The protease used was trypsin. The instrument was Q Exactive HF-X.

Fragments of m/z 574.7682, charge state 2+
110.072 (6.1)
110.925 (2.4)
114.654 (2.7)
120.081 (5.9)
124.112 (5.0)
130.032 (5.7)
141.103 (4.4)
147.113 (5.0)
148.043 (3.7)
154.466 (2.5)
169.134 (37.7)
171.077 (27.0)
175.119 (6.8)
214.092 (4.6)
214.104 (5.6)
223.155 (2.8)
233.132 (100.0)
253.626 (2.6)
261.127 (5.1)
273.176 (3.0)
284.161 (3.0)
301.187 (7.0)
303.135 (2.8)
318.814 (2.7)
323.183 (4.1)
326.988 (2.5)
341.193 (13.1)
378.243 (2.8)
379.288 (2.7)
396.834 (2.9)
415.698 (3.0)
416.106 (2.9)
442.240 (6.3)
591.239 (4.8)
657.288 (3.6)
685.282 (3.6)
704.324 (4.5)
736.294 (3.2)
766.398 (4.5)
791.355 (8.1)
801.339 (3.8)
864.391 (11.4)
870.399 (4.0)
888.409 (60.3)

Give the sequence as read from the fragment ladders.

The precursor sits at m/z 574.7682 with charge 2+, so the neutral mass is 1147.522 Da.

y ladder, starting at 19.018 for water plus a proton, read from the C-terminus:
y1 147.113: +128.095 = K
y3 341.193: +194.080 = perhaps G + H (order unknown)
y4 442.240: +101.047 = T
y5 591.239: +148.999 = C(+45.99)
y6 704.324: +113.085 = L/I
y7 791.355: +87.031 = S
y8 888.409: +97.054 = P
Intact peptide (MH+) less the final y ion: 260.12 = perhaps L/I + M(+15.99), or P + Y (order unknown)

These steps get as far as [gap 260.12]PSLC(mmts)T[gap 194.080]K, leaving the gaps open. L is written for L/I.

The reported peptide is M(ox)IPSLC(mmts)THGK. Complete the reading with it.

260.12 Da is M(ox)I, whose residues add up to 260.119.
194.080 Da is HG, whose residues add up to 194.080.
Calculated mass 1147.519 Da; observed 1147.522 Da.

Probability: 0.99
Annotated peaks: 233.132 a(2) | 888.409 y(8) | 341.193 y(3) | 791.355 y(7) | 442.240 y(4) | 110.072 immonium H | 261.127 b(2) | 147.113 y(1) | 591.239 y(5) | 704.324 y(6) | 323.183 y(3)-H2O | 870.399 y(8)-H2O | 685.282 int PSLC(mmts)TH